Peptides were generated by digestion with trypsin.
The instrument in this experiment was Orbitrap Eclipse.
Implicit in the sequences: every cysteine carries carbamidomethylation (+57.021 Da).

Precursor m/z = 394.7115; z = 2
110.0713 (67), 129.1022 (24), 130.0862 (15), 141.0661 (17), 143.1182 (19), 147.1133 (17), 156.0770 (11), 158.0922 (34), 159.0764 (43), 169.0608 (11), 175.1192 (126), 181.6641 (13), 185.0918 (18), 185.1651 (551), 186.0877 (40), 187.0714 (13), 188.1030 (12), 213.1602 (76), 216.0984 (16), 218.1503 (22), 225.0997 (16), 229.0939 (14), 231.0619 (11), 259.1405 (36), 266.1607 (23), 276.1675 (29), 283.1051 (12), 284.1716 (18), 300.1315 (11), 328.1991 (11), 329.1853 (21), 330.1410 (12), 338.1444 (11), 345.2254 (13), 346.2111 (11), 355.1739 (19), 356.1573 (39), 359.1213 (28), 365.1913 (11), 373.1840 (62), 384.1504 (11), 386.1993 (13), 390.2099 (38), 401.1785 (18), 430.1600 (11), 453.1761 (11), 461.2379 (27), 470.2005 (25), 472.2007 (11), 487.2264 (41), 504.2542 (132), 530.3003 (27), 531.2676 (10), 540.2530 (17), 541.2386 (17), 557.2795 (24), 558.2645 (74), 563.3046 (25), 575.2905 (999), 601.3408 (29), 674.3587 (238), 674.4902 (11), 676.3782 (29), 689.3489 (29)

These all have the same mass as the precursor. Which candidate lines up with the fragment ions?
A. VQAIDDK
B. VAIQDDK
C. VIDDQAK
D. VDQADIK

VIDDQAK (C). b and y ions matched to peaks: 2 for A, 2 for B, 6 for C and 2 for D.

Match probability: 99%
Fragment matches: {"129.1022": "y1-18", "130.0862": "y1-17", "147.1133": "y1", "185.1651": "a2", "213.1602": "b2", "218.1503": "y2", "328.1991": "y3-18", "329.1853": "y3-17", "346.2111": "y3", "359.1213": "internal DDQ", "386.1993": "prec-17(2+)", "430.1600": "internal DDQA", "461.2379": "y4", "689.3489": "y6"}
Probably mixed in: LVANNTR/2 at m/z 394.22, with y1 175.1192, y2 276.1675, y3 390.2099, y4 504.2542, y5 575.2905, y6 674.3587